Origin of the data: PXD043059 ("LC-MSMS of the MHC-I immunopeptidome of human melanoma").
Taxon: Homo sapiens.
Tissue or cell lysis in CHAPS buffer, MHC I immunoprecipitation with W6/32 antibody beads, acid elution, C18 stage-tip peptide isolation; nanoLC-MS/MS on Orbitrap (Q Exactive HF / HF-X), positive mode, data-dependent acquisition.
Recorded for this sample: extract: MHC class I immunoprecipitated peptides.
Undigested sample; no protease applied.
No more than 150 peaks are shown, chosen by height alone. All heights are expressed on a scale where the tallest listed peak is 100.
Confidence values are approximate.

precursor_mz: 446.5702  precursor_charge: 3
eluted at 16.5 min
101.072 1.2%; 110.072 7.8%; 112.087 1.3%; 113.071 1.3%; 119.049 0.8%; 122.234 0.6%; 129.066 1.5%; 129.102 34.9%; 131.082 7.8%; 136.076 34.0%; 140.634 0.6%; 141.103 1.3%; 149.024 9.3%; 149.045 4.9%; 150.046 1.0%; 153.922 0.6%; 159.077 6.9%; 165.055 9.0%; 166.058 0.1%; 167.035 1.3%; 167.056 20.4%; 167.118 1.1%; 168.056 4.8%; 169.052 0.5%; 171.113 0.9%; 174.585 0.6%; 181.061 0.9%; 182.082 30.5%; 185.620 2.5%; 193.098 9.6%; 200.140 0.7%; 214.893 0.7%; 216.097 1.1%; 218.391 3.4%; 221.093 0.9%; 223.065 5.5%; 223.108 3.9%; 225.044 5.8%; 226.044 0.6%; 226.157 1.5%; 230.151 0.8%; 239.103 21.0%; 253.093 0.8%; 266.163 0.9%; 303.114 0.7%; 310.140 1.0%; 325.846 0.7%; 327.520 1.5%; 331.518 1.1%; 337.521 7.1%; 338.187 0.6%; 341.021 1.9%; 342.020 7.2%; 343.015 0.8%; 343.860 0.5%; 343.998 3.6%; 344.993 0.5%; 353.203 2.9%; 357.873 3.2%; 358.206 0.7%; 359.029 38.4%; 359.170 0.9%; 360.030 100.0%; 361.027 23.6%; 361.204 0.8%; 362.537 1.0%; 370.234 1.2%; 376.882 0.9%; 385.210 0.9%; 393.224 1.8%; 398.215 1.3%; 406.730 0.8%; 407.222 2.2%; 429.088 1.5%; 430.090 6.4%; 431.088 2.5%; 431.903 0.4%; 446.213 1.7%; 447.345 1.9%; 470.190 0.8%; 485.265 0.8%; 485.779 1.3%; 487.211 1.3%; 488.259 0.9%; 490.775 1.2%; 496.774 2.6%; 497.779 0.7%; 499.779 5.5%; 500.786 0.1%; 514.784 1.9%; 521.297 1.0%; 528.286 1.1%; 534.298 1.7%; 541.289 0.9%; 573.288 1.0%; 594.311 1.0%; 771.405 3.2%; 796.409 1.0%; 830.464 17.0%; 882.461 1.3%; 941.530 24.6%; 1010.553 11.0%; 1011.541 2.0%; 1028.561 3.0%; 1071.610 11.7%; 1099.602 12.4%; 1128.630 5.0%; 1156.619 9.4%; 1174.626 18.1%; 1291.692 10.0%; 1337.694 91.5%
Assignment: RGRPSGTTKSAGY
Reliability: firm, 99%
Close rivals: none
Modifications: none; Molecular formula: C55H92N20O19; Matched intensity: 39%; Backbone bonds with an ion: 6 of 12; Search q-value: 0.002; Protein: UPF0461 protein C5orf24 (C5orf24, Q7Z6I8); Location: 90-102
Assigned peaks: 1337.69 precursor, 136.08 imm Y, 182.08 y1, 941.53 b9, 239.10 y2, 1099.60 b11, 1071.61 a11, 1010.55 b10-18, 1156.62 b12, 1128.63 a12, 1028.56 b10, 353.20 b3-17, 185.62 b3^2+, 407.22 b8^2+, 1011.54 b10-17, 514.78 b10^2+, 398.22 b8-18^2+, 112.09 imm R-17, 370.23 b3, 216.10 SAG internal, 796.41 b8-17, 310.14 y3, 594.31 b6-17, 221.09 y2-18